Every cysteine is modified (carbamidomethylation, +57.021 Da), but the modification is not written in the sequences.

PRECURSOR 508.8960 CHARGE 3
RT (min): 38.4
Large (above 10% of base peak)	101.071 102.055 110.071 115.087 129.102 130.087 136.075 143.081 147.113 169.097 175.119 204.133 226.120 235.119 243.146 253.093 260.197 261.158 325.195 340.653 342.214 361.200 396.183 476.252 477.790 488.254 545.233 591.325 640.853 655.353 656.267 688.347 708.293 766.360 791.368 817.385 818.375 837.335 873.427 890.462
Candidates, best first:
  SREDGYEAEHFGK, probability 0.99
Chemical formula: C65H93N19O24
Precursor mass error: +1.4 ppm
Share of listed intensity explained: 48%
Annotation:
* 102.055 = imm E
* 110.071 = imm H
* 129.102 = y1-H2O
* 130.087 = y1-NH3
* 136.075 = imm Y
* 147.113 = y1
* 204.133 = y2
* 488.254 = y4
* 545.233 = b5
* 688.347 = y6
* 708.293 = b6
* 817.385 = y7
* 837.335 = b7

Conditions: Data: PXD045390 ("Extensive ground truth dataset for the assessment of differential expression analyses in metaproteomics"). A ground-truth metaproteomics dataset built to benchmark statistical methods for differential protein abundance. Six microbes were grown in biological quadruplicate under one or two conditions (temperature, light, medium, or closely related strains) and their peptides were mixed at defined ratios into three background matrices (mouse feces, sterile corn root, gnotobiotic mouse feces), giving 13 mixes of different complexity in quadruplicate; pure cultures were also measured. Cleaved with trypsin. Precursors were fragmented using HCD; instrument: Orbitrap Exploris 480.